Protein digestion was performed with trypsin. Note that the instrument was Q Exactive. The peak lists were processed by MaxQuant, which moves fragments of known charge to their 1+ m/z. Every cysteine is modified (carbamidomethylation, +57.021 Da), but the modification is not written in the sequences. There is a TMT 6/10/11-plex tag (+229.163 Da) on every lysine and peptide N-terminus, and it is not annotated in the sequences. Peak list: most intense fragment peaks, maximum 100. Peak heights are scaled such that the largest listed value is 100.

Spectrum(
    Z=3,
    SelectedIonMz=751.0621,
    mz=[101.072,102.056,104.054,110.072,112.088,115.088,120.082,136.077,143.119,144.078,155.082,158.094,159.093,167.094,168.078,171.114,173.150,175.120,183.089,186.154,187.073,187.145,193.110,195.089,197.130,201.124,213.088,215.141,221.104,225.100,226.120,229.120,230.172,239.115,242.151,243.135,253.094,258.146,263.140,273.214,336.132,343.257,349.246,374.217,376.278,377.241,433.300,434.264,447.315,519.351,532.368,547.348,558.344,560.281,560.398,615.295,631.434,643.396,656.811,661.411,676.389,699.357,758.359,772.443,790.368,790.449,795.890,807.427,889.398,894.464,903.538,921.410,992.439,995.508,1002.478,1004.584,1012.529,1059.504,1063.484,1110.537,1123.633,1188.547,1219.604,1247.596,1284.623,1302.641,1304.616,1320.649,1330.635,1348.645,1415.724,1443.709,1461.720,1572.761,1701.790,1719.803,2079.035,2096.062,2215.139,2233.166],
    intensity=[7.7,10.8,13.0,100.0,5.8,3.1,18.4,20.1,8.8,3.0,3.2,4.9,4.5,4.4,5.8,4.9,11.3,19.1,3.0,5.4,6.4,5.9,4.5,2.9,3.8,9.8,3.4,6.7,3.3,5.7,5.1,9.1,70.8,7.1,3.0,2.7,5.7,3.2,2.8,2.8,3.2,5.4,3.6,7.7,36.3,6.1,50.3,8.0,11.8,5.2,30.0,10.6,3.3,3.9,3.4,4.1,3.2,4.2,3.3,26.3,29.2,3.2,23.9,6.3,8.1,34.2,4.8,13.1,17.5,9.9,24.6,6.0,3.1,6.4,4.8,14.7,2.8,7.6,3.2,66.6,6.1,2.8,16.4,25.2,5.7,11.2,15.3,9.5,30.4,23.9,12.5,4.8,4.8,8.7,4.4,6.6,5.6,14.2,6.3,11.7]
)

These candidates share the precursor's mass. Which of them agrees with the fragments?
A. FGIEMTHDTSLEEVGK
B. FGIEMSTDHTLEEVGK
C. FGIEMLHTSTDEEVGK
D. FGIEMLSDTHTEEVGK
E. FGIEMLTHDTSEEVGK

Answer: B

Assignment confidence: 99%
Matched peaks:
- 102.056: immonium E
- 104.054: immonium M
- 110.072: immonium H
- 120.082: immonium F
- 143.119: internal-GI-CO
- 171.114: internal-GI
- 187.145: internal-TL-CO
- 197.130: internal-TL-H2O
- 201.124: internal-EV-CO
- 215.141: internal-TL
- 221.104: internal-HT-H2O
- 225.100: internal-DH-CO
- 229.120: internal-EV
- 230.172: tag ion
- 239.115: internal-HT
- 243.135: internal-IE
- 253.094: internal-DH
- 349.246: a1
- 376.278: y1
- 377.241: b1
- 433.300: y2
- 434.264: b2
- 519.351: a3
- 532.368: y3
- 547.348: b3
- 615.295: b9-H2O++
- 643.396: y4-H2O
- 661.411: y4
- 676.389: b4
- 772.443: y5-H2O
- 790.449: y5
- 795.890: b12++
- 807.427: b5
- 894.464: b6
- 903.538: y6
- 995.508: b7
- 1004.584: y7
- 1110.537: b8
- 1123.633: y8-H2O
- 1219.604: a9
- 1247.596: b9
- 1320.649: a10
- 1330.635: b10-H2O
- 1348.645: b10
- 1443.709: b11-H2O
- 1461.720: b11
- 1572.761: b12-H2O
- 1701.790: b13-H2O
- 1719.803: b13